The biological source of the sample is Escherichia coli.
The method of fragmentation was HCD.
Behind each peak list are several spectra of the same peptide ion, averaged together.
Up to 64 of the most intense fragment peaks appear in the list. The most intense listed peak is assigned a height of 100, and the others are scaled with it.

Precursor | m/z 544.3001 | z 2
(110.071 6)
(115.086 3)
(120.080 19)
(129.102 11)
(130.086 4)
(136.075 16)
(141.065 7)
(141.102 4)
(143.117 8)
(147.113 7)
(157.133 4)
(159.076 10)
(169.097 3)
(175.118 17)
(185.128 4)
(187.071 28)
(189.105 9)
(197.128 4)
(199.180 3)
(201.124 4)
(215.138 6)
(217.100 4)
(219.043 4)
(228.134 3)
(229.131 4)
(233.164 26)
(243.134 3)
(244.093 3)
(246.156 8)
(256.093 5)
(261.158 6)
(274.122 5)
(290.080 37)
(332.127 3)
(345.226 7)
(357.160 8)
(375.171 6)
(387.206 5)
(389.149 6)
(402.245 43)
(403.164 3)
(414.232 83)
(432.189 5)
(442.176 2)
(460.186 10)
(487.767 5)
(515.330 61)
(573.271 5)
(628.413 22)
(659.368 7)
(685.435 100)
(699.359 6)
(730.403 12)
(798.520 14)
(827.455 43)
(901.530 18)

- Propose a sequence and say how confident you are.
  ADCLGIIGVAR
Confidence: 0.99

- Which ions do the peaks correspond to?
  685.435 y7+ | 515.330 y5+ | 402.245 y4+ | 290.080 b3+ | 187.071 b2+ | 628.413 y6+ | 901.530 y9+ | 175.118 y1+ | 798.520 y8+ | 159.076 a2+ | 460.186 b5+ | 189.105 internal CL-CO | 246.156 y2+ | 345.226 y3+ | 375.171 a4+ | 389.149 internal DCLG | 573.271 b6+ | 432.189 a5+ | 387.206 internal CLGI | 274.122 internal CLG | 219.043 internal DC | 229.131 y2-NH3+ | 217.100 internal CL | 332.127 internal DCL | 403.164 b4+ | 228.134 internal GVA | 442.176 b5-H2O+

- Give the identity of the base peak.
  For m/z 685.435, the assignment is y7+: the last 7 residues (GIIGVAR), charge 1+.

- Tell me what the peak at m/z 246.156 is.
  The peak at m/z 246.156 belongs to y2+, i.e. the last 2 residues (AR), charge 1+.

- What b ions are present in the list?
  b2, b3, b4, b5 and b6.

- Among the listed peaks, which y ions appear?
  y1, y2, y3, y4, y5, y6, y7, y8 and y9.